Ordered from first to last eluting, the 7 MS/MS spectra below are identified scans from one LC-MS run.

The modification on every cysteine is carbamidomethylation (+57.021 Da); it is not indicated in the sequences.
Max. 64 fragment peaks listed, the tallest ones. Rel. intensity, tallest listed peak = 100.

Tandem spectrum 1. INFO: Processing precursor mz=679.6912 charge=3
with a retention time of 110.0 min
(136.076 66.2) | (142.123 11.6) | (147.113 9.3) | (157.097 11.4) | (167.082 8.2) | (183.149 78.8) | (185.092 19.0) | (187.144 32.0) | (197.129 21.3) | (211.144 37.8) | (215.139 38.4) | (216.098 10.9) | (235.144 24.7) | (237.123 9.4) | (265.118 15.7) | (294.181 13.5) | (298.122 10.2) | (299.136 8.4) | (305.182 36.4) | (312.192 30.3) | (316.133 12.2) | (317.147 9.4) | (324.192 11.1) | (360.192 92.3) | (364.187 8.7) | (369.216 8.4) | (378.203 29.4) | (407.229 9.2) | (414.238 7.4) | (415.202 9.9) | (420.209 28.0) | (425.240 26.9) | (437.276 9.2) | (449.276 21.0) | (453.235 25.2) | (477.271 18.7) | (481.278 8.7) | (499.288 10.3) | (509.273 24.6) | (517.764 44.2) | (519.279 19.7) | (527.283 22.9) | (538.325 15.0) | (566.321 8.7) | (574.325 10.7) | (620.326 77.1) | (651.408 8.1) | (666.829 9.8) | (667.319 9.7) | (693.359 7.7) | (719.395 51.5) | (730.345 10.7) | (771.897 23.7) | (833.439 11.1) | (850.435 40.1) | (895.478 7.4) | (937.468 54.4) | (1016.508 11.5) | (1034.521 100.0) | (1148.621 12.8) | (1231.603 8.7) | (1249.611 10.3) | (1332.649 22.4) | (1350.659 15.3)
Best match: ITYVPITGGTPSMVTVDGTK
Confidence in the match: almost certain, 99%
Runners-up: -
Peak identities: 1034.52 y10; 360.19 b3-H2O; 183.15 internal-PI-CO; 620.33 y6; 136.08 Imm-Y; 937.47 y9; 719.40 y7; 517.76 y10^2; 850.44 y8; 215.14 b2; 211.14 internal-PI; 305.18 y3; 187.14 a2; 312.19 internal-PIT; 378.20 b3; 420.21 y4; 771.90 y16-H2O^2; 527.28 internal-PITGGT; 1332.65 y14-H2O; 197.13 b2-H2O; 449.28 a4; 519.28 y5; 185.09 internal-PS; 477.27 b4; 265.12 internal-TY; 1350.66 y14; 294.18 internal-PIT-H2O; 316.13 internal-PSM; 1016.51 y10-H2O; 157.10 internal-PS-CO; 216.10 internal-TGG; 574.33 b5; 1249.61 y13; 298.12 internal-PSM-H2O; 415.20 internal-PSMV; 666.83 y14-H2O^2; 667.32 y14-NH3^2; 317.15 internal-TGGT; 237.12 internal-TY-CO; 147.11 y1; 1231.60 y13-H2O; 364.19 internal-TYV; 369.22 internal-PITG; 167.08 internal-PS-H2O

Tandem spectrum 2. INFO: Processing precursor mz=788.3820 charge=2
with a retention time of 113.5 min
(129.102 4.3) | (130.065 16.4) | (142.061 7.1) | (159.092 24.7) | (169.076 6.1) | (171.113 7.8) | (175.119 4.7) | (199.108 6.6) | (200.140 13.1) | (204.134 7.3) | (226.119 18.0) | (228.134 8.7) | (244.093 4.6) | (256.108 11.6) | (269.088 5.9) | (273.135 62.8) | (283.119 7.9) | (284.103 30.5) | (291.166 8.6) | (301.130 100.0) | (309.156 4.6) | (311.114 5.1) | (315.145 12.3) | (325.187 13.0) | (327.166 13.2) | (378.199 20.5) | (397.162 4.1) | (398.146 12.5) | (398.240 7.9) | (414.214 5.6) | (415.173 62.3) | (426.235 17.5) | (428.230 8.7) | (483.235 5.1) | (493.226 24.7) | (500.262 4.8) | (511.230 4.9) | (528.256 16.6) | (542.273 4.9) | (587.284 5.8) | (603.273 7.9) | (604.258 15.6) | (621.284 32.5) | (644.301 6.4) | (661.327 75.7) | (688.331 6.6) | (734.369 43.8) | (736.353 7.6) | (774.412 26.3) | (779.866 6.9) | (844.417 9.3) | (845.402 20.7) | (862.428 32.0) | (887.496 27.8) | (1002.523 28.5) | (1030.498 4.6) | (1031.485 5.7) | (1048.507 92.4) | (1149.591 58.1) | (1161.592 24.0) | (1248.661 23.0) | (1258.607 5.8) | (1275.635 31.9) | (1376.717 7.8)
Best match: NWNIWQIQDSSGK
Confidence in the match: almost certain, 99%
Runners-up: -
Peak identities: 301.13 b2; 1048.51 y9; 273.14 a2; 415.17 b3; 734.37 y7; 621.28 y6; 862.43 y8; 1275.64 y11; 284.10 b2-NH3; 493.23 y5; 159.09 Imm-W; 1161.59 y10; 845.40 y8-NH3; 378.20 y4; 528.26 b4; 604.26 y6-NH3; 200.14 internal-NI-CO; 398.15 b3-NH3; 315.15 internal-WQ; 844.42 y8-H2O; 428.23 internal-IWQ; 228.13 internal-NI; 291.17 y3; 603.27 y6-H2O; 283.12 b2-H2O; 204.13 y2; 779.87 p-NH3^2; 1258.61 y11-NH3; 1031.49 y9-NH3; 414.21 internal-WNI; 511.23 b4-NH3; 542.27 internal-NIWQ; 500.26 a4; 1030.50 y9-H2O; 244.09 internal-QD; 129.10 y1-H2O; 397.16 b3-H2O

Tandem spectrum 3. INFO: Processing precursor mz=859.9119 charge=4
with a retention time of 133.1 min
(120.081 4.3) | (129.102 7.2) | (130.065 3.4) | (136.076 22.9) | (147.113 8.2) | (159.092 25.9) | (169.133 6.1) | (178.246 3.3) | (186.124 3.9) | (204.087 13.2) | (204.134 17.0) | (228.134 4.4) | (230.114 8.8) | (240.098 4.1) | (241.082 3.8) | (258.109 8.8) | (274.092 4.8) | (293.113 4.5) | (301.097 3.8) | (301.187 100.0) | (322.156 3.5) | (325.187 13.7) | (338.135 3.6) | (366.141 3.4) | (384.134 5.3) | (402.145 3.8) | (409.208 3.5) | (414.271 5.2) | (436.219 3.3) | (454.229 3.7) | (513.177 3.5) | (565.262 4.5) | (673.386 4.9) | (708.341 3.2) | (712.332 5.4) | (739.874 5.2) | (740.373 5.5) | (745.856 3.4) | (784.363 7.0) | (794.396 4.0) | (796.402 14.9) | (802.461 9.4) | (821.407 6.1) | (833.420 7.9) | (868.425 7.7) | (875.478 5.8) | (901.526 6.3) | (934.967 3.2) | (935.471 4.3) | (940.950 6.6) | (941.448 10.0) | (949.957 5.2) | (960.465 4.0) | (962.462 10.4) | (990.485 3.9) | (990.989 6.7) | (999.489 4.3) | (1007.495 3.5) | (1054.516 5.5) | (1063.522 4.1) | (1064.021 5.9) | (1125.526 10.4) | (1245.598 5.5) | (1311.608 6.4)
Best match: QEPVQFGEIGGHTQINYVQWYECGTTIPGK
Confidence in the match: highly likely, 90%
Runners-up: -
Peak identities: 301.19 y3; 159.09 Imm-W; 136.08 Imm-Y; 204.13 y2; 325.19 internal-PVQ; 1125.53 y10; 962.46 y9; 941.45 b17-NH3^2; 258.11 b2; 230.11 a2; 147.11 y1; 833.42 y8; 868.43 b16^2; 129.10 y1-H2O; 990.99 b18-H2O^2+i; 940.95 b17-H2O^2; 1311.61 y11; 1064.02 b19^2+i; 1054.52 b19-H2O^2; 712.33 b6-NH3; 949.96 b17^2; 414.27 y4; 673.39 y7; 293.11 internal-YE; 565.26 b5-NH3; 228.13 internal-VQ; 120.08 Imm-F; 999.49 b18^2; 1063.52 b19^2; 240.10 b2-H2O; 990.49 b18-H2O^2; 186.12 y2-H2O; 241.08 b2-NH3; 454.23 b4; 338.14 b3-NH3; 745.86 b14-H2O^2; 436.22 b4-H2O

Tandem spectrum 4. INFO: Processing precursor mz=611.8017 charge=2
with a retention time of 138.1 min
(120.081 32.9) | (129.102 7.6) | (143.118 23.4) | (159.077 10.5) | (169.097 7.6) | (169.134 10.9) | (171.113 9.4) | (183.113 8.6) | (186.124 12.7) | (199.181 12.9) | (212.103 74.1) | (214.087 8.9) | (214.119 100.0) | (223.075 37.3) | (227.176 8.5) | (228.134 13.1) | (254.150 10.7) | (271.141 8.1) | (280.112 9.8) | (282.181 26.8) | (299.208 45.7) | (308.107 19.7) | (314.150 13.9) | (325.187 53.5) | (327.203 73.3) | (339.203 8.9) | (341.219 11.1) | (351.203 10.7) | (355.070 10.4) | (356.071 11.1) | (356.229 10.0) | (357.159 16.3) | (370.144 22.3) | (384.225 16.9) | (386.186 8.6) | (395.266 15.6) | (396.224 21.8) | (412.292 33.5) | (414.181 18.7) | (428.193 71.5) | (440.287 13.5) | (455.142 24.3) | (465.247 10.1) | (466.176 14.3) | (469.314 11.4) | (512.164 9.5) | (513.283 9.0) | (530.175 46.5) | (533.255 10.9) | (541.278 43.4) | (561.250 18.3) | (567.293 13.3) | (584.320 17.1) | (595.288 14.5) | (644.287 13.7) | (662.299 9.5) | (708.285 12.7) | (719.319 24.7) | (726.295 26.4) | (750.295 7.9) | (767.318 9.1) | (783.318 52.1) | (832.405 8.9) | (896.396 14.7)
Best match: GGVLLGPVCFM(+15.99)G
Confidence in the match: almost certain, 99%
Runners-up: -
Peak identities: 214.12 b3; 327.20 b4; 783.32 y7; 530.18 y4; 299.21 a4; 223.08 y2; 412.29 a5; 120.08 Imm-F; 726.30 y6; 719.32 y7-CH4SO; 455.14 internal-CFM(+15.99); 370.14 y3; 414.18 internal-GPVC; 357.16 internal-PVC; 896.40 y8; 466.18 y4-CH4SO; 440.29 b5; 186.12 a3; 254.15 internal-GPV; 159.08 y2-CH4SO; 662.30 y6-CH4SO; 512.16 y4-H2O; 832.41 y8-CH4SO

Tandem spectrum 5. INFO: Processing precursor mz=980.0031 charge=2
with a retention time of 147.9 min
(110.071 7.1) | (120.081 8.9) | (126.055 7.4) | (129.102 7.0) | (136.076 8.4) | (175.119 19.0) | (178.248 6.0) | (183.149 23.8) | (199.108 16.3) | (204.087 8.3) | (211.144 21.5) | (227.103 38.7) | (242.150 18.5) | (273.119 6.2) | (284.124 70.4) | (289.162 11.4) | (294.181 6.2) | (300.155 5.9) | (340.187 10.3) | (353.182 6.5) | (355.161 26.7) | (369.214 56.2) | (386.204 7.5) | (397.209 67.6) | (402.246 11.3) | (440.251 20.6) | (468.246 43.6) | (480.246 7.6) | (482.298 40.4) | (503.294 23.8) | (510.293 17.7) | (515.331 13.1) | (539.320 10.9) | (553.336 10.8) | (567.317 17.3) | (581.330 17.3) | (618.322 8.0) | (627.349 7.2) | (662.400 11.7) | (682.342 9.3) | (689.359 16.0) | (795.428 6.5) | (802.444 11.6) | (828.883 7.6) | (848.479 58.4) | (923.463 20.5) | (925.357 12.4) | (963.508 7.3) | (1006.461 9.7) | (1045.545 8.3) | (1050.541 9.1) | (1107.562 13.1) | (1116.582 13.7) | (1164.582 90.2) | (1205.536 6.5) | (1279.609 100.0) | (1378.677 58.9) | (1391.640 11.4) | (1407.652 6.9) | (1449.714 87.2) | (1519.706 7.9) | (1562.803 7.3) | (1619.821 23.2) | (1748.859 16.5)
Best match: IPEGIAVDGGSDWFLLNR
Confidence in the match: almost certain, 99%
Runners-up: -
Peak identities: 1279.61 y11; 1164.58 y10; 1449.71 y13; 284.12 internal-PEG; 397.21 b4; 1378.68 y12; 848.48 y6; 369.21 a4; 468.25 internal-PEGIA; 482.30 a5; 227.10 internal-PE; 183.15 a2; 1619.82 y15; 211.14 b2; 923.46 y17^2; 175.12 y1; 242.15 internal-GIA; 510.29 b5; 581.33 b6; 567.32 internal-PEGIAV; 1748.86 y16; 199.11 internal-PE-CO; 515.33 y4; 1107.56 y9; 662.40 y5; 289.16 y2; 402.25 y3; 553.34 a6; 340.19 b3; 1050.54 y8; 120.08 Imm-F; 1562.80 y14; 963.51 y7; 795.43 b8; 300.16 internal-EGI

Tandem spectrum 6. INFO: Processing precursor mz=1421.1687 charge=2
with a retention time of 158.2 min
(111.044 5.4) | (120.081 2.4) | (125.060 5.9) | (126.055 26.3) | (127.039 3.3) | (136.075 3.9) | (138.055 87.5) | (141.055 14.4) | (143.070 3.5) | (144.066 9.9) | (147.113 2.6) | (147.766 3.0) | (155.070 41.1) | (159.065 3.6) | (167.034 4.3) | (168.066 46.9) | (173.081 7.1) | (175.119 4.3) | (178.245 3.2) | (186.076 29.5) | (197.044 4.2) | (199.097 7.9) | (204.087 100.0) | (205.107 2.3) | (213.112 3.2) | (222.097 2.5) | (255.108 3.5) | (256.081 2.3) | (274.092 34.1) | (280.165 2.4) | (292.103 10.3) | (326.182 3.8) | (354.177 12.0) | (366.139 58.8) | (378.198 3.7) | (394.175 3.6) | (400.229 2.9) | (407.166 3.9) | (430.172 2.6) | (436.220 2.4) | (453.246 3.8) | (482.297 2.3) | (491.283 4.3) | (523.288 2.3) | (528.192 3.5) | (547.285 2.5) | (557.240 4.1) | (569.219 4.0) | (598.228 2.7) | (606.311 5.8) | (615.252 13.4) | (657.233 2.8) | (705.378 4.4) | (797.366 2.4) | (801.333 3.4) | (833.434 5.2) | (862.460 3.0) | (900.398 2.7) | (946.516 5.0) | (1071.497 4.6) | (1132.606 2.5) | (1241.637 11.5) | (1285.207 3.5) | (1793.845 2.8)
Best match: QGNFNAWVAGSYGNDQWLQVDLGSSK
Confidence in the match: highly likely, 90%
Runners-up: -
Peak identities: 615.25 b6-NH3; 606.31 y6; 833.43 y8; 946.52 y9; 705.38 y7; 491.28 y5; 136.08 Imm-Y; 378.20 y4; 801.33 b7-NH3; 900.40 b8-NH3; 430.17 b4-NH3; 147.11 y1; 1132.61 y10; 120.08 Imm-F

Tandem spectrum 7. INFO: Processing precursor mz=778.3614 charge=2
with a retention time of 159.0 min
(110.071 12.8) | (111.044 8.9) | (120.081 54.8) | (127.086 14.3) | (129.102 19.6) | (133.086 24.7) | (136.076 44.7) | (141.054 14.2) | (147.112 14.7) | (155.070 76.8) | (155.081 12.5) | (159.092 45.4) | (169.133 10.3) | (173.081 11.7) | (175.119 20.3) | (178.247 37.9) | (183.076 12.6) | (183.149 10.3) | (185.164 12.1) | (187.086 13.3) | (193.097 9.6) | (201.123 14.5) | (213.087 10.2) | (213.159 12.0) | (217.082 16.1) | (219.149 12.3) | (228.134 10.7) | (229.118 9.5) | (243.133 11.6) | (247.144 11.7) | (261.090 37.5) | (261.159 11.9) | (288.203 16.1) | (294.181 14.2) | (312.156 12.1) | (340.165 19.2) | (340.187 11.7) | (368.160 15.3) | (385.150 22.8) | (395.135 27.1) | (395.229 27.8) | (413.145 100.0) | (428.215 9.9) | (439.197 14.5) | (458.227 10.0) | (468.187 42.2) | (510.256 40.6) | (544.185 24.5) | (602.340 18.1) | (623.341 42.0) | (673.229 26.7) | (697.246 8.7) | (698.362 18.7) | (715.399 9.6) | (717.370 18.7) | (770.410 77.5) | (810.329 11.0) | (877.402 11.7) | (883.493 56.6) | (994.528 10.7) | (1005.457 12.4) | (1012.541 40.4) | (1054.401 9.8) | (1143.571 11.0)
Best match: (-17.03)-QDWMELFIDTFK
Confidence in the match: almost certain, 99%
Runners-up: -
Peak identities: 413.15 b3; 770.41 y6; 883.49 y7; 120.08 Imm-F; 159.09 Imm-W; 623.34 y5; 510.26 y4; 1012.54 y8; 261.09 internal-ME; 395.23 y3; 395.14 b3-H2O; 673.23 b5; 544.19 b4; 385.15 a3; 129.10 y1-H2O; 217.08 internal-DT; 147.11 y1; 201.12 internal-ID-CO; 294.18 y2; 261.16 internal-LF; 243.13 internal-EL; 1143.57 y9; 994.53 y8-H2O; 229.12 internal-ID

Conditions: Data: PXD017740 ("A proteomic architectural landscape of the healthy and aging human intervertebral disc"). The sample under study is from Homo sapiens. The sample: material: intervertebral disc; extract: 4M guanidine hydrochloride extract, tryptic peptides; fraction: high pH reversed-phase fraction 2. The proteins were cleaved with trypsin. Instrument = Orbitrap Fusion Lumos; fragmentation = HCD.